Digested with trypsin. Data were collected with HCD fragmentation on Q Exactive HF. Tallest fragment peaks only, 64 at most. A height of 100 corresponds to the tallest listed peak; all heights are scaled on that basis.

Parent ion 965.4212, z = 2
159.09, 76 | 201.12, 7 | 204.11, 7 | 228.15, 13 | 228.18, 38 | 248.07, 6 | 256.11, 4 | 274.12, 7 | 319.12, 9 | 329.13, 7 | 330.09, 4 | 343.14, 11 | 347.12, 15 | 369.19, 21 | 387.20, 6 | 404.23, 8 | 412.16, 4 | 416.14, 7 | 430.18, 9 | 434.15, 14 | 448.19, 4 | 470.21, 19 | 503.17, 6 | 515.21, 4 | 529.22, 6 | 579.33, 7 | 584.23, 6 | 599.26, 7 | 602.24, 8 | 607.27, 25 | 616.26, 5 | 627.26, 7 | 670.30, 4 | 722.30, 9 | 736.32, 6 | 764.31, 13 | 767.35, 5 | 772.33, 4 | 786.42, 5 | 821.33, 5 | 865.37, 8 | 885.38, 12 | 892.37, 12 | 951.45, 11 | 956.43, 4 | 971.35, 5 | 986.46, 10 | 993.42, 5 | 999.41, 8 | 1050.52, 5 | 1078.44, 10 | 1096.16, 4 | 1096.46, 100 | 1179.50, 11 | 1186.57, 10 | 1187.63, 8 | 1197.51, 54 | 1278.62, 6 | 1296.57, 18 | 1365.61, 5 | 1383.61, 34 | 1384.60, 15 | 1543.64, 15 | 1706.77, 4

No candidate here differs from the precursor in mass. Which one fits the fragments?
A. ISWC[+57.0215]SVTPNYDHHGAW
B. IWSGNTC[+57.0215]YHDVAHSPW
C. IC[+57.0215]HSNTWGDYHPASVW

ISWC[+57.0215]SVTPNYDHHGAW, candidate A.

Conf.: confident
Fragment assignments: y9 = 1096.46, immonium W = 159.09, y10 = 1197.51, y12 = 1383.61, y5 = 607.27, b3-H2O = 369.19, y4 = 470.21, y11 = 1296.57, y13 = 1543.64, int(WC[+57.0215]) = 347.12, int(SWC[+57.0215]) = 434.15, y10-H2O = 1179.50, y9-H2O = 1078.44, y6 = 722.30, int(WC[+57.0215]-CO) = 319.12, y14++ = 865.37, y8 = 999.41, b2 = 201.12, int(SW) = 274.12, int(PNYDH) = 627.26, y10++ = 599.26, int(SWC[+57.0215]-H2O) = 416.14, int(C[+57.0215]S) = 248.07, b4-H2O = 529.22, b3 = 387.20, b5-H2O = 616.26, y12-H2O = 1365.61, int(SW-H2O) = 256.11, int(C[+57.0215]SVT) = 448.19